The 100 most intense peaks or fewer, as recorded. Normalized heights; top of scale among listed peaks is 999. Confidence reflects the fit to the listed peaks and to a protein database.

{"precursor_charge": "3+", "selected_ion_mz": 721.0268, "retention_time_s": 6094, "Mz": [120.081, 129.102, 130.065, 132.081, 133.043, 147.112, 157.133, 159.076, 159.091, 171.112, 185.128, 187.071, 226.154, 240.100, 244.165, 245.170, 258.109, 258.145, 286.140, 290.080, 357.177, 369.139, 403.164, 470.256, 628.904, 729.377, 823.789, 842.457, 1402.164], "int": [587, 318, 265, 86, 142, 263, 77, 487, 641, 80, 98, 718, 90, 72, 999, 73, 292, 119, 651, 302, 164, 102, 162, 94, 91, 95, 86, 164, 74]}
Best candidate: DAVALC[+57.0215]ELFNWLEQEVPK (prob. 0.90)
Modifications: carbamidomethylation on C6
Bond coverage: 8 of 17
Protein: Xaa-Pro aminopeptidase 1 (Xpnpep1, Q6P1B1)
Position in protein: 337-354
Species: Mus musculus
Observed mass: 2160.059 Da
Annotated peaks: y2 (244.165), b2 (187.071), b3 (286.140), immonium W (159.091), immonium F (120.081), a2 (159.076), y1-H2O (129.102), C[+57.0215]E internal (290.080), EQ internal (258.109), y1 (147.112), b4 (357.177), y7 (842.457), LC[+57.0215]E internal (403.164), immonium C(cam) (133.043), a3 (258.145), AL internal (185.128), y6 (729.377), b5 (470.256), y2-H2O (226.154), AV internal (171.112), AL-CO internal (157.133), y2 isotope (245.170)

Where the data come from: The sample analysed here came from Mus musculus. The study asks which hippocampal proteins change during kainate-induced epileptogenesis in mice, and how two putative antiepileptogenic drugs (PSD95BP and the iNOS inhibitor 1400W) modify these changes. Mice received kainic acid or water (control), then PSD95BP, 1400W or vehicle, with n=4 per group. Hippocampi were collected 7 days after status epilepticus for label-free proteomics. Sample details: strain: C57BL/6J; material: hippocampus; time: 7 days after status epilepticus induction. Protein digestion was performed with trypsin. Data acquired on Q Exactive.